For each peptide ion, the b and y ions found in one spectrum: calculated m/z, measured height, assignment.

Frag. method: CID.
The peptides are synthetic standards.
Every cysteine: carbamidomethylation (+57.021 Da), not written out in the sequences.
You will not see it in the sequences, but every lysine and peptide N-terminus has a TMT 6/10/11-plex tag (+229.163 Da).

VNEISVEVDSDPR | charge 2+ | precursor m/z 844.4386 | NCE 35
272.172 480 y2
329.239 20 b1
344.667 40 y6²⁺
443.282 150 b2
474.231 50 y4
558.780 70 y10²⁺
572.324 90 b3
589.258 80 y5
685.408 40 b4
688.326 20 y6
772.440 20 b5
817.369 210 y7
871.509 50 b6
1000.551 60 b7
1003.469 30 y9
1099.620 40 b8
1116.553 20 y10
1214.647 180 b9
1245.596 100 y11
1359.639 20 y12
1416.706 999 b11
1513.758 30 b12

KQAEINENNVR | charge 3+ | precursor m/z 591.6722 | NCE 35
175.119 80 y1
274.187 40 y2
294.218 160 b1²⁺
358.247 280 b2²⁺
388.230 40 y3
393.766 280 b3²⁺
429.725 13 y7²⁺
458.287 999 b4²⁺
502.273 373 y4
514.829 426 b5²⁺
571.850 306 b6²⁺
631.316 80 y5
636.372 626 b7²⁺
693.393 320 b8²⁺
715.487 13 b2
745.359 226 y6
750.415 426 b9²⁺
786.524 93 b3
799.949 533 b10²⁺
858.443 226 y7
915.566 13 b4
987.485 93 y8
1028.651 40 b5
1058.522 67 y9
1186.581 40 y10

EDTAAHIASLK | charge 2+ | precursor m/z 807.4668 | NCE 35
359.213 130 b1
376.276 440 y1
380.760 20 y5²⁺
427.714 30 b6²⁺
474.240 729 b2
484.256 60 b7²⁺
484.808 30 y7²⁺
489.360 280 y2
519.775 40 b8²⁺
563.291 70 b9²⁺
570.851 80 y9²⁺
575.287 280 b3
576.392 529 y3
619.833 30 b10²⁺
628.364 140 y10²⁺
646.325 529 b4
647.429 999 y4
717.362 659 b5
760.513 589 y5
854.421 639 b6
897.572 569 y6
967.505 460 b7
968.609 509 y7
1038.542 380 b8
1039.646 270 y8
1125.574 90 b9
1140.694 500 y9
1238.658 120 b10
1255.721 160 y10

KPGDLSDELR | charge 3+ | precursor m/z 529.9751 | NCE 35
175.119 100 y1
288.203 220 y2
294.218 210 b1²⁺
342.744 20 b2²⁺
371.255 20 b3²⁺
417.246 360 y3
428.768 869 b4²⁺
485.310 60 b5²⁺
501.249 120 y9²⁺
586.340 999 b7²⁺
587.428 160 b1
619.305 40 y5
650.861 899 b8²⁺
684.481 10 b2
707.403 280 b9²⁺
732.389 350 y6
847.416 20 y7
904.437 30 y8
1001.490 140 y9

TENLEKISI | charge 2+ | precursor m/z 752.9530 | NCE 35
331.218 60 b1
332.218 10 y3
460.260 160 b2
574.303 130 b3
587.348 539 b6²⁺
587.848 509 y8²⁺
643.890 999 b7²⁺
687.387 769 b4
689.476 260 y4
816.430 240 b5
818.518 140 y5
931.603 70 y6
1045.646 170 y7
1173.688 10 b6
1174.688 90 y8

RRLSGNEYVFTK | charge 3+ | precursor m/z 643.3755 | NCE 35
271.690 15 b2²⁺
376.276 294 y1
386.271 59 b1
400.259 44 b5²⁺
443.765 29 y5²⁺
457.280 162 b6²⁺
477.323 162 y2
508.287 147 y6²⁺
521.801 323 b7²⁺
542.372 118 b2
565.308 132 y7²⁺
593.819 118 y8²⁺
603.333 206 b8²⁺
624.392 323 y3
637.335 602 y9²⁺
652.867 44 b9²⁺
693.877 44 y10²⁺
723.460 103 y4
726.401 118 b10²⁺
742.489 29 b4
771.927 88 y11²⁺
776.925 88 b11²⁺
799.510 59 b5
886.524 999 y5
1015.566 15 y6
1129.609 88 y7

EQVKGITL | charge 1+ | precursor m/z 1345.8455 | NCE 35
487.271 80 b2
586.340 110 b3
760.513 200 y5
859.581 90 y6
943.598 649 b4
987.640 200 y7
1000.619 659 b5
1113.703 999 b6
1214.751 460 b7

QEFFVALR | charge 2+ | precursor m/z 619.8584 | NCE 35
175.119 60 y1
229.658 20 y4²⁺
288.203 40 y2
358.229 310 b1
359.240 120 y3
376.726 40 y6²⁺
441.248 140 y7²⁺
458.309 90 y4
487.271 519 b2
605.377 120 y5
634.340 380 b3
752.445 639 y6
781.408 859 b4
880.477 709 b5
881.488 829 y7
951.514 999 b6
1064.598 440 b7

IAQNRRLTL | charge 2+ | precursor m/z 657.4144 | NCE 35
233.150 80 y2
343.254 799 b1
386.743 80 y6²⁺
406.751 240 b5²⁺
414.291 559 b2
450.772 80 y7²⁺
484.801 999 b6²⁺
486.291 200 y8²⁺
502.335 719 y4
541.343 719 b7²⁺
542.350 999 b3
658.436 120 y5
772.479 160 y6
812.494 559 b5
900.537 120 y7
971.574 320 y8

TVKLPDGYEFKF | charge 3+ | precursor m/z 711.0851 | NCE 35
331.218 10 b1
394.276 90 b3²⁺
430.286 20 b2
450.818 140 b4²⁺
523.344 30 y2
556.858 999 b6²⁺
585.368 40 b7²⁺
666.900 50 b8²⁺
670.413 60 y3
672.855 20 y9²⁺
731.421 10 b9²⁺
787.544 10 b3
799.455 20 y4
804.956 20 b10²⁺
851.484 20 y10²⁺
900.628 20 b4
1019.540 240 y6
1112.708 10 b6
1231.620 30 y8

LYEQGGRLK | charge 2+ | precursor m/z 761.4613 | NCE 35
343.254 555 b1
376.276 999 y1
444.285 416 y6²⁺
489.360 333 y2
506.318 416 b2
508.806 139 y7²⁺
517.285 361 b7²⁺
573.827 194 b8²⁺
590.338 222 y8²⁺
635.360 888 b3
645.461 333 y3
702.482 278 y4
820.440 250 b5
877.462 83 b6
887.562 805 y6
1016.605 527 y7
1033.563 278 b7
1146.647 416 b8
1179.668 860 y8